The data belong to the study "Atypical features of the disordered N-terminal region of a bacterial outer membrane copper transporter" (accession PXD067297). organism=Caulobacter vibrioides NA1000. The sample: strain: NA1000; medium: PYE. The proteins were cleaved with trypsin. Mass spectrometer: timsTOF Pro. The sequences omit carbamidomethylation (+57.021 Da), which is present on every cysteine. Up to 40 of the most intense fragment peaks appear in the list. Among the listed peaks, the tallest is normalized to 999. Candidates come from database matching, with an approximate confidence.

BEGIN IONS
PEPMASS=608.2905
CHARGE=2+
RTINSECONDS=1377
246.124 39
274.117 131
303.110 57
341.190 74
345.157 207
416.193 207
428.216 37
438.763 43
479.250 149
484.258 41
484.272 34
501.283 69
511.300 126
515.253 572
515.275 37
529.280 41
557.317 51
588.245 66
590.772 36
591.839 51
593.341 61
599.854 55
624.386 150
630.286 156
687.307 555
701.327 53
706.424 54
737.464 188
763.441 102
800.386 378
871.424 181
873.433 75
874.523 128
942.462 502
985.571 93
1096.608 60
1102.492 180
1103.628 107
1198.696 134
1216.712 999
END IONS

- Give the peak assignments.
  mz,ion
246.124,a2
274.117,b2
303.110,internal CAA
345.157,b3
416.193,b4
501.283,a5
515.253,y4
529.280,b5
630.286,y5
687.307,y6
701.327,b7
800.386,y7
871.424,y8
942.462,y9
1102.492,y10

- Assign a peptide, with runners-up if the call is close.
  1. LCAALGDPQDR (prob. 99%)

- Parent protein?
  Dihydrofolate synthase/folylpolyglutamate synthase (CCNA_03655, A0A0H3CDY1), residues 33 to 43.

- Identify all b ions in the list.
  b2, b3, b4, b5 and b7.

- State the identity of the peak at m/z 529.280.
  Ion b5 is the peak at m/z 529.280: the first 5 residues (LCAAL), charge 1+.